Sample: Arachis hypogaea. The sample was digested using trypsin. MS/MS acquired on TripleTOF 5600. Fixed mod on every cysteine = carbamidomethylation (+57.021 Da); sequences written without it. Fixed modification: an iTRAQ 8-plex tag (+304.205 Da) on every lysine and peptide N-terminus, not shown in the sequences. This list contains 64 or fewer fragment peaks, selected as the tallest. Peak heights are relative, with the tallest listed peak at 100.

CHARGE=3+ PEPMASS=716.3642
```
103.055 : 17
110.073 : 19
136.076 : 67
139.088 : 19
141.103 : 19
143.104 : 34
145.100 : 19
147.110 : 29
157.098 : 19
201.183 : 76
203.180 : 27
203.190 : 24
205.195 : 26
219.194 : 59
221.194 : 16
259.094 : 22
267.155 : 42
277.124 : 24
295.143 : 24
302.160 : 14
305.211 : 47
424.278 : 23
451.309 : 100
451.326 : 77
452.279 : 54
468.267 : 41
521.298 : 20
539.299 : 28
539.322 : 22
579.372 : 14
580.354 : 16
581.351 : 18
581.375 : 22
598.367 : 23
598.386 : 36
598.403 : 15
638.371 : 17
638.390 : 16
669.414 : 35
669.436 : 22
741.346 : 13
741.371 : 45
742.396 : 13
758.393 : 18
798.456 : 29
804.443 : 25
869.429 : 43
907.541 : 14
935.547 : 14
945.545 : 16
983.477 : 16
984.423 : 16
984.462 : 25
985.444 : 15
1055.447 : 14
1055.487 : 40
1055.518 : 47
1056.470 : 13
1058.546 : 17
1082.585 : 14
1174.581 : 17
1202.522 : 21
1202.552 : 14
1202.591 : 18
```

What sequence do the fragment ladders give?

With a charge of 3+, the precursor at m/z 716.3642 amounts to 2146.071 Da as a neutral molecule.

y ladder, read from the C-terminal end, beginning with water plus a proton (19.018):
y1 451.326: +432.308 = K(+304.21)
y2 598.386: +147.060 = F
y3 669.414: +71.028 = A
y4 798.456: +129.042 = E
Difference between MH+ and the last y ion: 1348.62 = unidentified residues

Here is the b series, read from the N-terminus and starting from a proton (1.007):
b1 452.279: +451.272 = F with the terminal +304.21
b2 539.322: +87.043 = S
b4 741.371: +202.049 = a gap that could be D + S
b6 984.462: +243.091 = a gap that could be D + Q, or E + N, or G + W
b7 1055.487: +71.025 = A
b8 1202.552: +147.065 = F

Given the precursor mass, the b ion at 1202.552 and the y ion at 798.456 break bonds that are 147.08 apart: F

What the steps support is FS{202.049}{243.091}AFFEAFK; they leave the rest open.

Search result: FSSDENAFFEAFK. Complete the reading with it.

- SD: calculated 202.059, observed 202.049
- EN: calculated 243.086, observed 243.091
The whole peptide comes to 2146.083 Da, against 2146.071 measured.

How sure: confident, 99%
Interpreted peaks:
451.326	y1
452.279	b1
305.211	intact tag
741.371	b4
1055.487	b7
598.386	y2
669.414	y3
798.456	y4
984.462	b6
424.278	a1
539.322	b2
521.298	b2-18
581.351	y2-17
945.545	y5
1202.552	b8